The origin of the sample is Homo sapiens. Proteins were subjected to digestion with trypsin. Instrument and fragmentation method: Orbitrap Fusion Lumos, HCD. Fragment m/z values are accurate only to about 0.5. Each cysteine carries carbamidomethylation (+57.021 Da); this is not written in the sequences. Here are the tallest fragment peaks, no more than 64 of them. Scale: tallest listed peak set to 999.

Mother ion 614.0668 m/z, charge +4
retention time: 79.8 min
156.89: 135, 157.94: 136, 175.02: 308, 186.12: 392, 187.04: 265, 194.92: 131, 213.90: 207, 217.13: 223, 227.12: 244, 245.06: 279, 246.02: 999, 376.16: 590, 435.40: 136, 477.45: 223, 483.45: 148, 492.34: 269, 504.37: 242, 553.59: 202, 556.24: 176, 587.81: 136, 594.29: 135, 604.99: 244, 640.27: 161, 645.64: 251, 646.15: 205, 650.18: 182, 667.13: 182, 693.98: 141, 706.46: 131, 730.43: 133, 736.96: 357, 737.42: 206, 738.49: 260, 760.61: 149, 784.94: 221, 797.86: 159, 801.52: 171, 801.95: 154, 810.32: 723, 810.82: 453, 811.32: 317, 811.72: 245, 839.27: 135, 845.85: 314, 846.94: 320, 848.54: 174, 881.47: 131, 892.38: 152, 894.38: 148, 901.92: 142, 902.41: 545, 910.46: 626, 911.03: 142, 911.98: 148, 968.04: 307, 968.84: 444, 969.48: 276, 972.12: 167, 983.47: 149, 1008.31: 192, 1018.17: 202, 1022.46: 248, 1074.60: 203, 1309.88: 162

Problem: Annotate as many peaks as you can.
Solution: {"376.16": "y4", "504.37": "y5 +K", "730.43": "y7 +LL", "650.18": "y12^2", "736.96": "y14^2 +SS", "810.32": "y15^2 +F", "845.85": "y16^2 +A", "910.46": "y17^2 +E", "968.04": "y18^2 +D", "175.02": "y1 or b2", "760.61": "y21^3 or b22^3"}

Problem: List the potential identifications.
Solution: SSMNVDEAFSSLARDILLKSGGR [99%]